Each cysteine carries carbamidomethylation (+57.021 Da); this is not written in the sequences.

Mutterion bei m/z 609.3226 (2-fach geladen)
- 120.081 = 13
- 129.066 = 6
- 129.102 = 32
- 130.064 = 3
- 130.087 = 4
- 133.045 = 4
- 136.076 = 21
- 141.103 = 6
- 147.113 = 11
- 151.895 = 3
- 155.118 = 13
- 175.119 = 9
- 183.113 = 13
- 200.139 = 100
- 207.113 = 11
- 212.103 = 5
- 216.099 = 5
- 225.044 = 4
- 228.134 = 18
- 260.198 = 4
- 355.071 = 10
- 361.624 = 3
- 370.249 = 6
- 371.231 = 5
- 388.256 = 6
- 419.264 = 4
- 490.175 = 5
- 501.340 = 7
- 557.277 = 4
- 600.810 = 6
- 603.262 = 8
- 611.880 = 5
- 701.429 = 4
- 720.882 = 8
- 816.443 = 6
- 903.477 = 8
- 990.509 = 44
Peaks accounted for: [(147.113, "y1 +K"), (260.198, "y2 +L"), (388.256, "y3 +Q"), (501.340, "y4 +L"), (701.429, "y6 +EA"), (816.443, "y7 +D"), (903.477, "y8 +S"), (990.509, "y9 +S"), (228.134, "b2 +NI"), (129.102, "y1-H2O"), (130.087, "y1-NH3"), (371.231, "y3-NH3"), (200.139, "a2"), (600.810, "p-NH3++")]
Sequences that fit:
* NISSDEALQLK (confident)
Chemical formula: C51H88N14O20; Explained intensity: 60%; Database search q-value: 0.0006; Order taken from the database: N1-I2, E6-A7

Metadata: Digestion was done with trypsin. The instrument used was Q Exactive HF.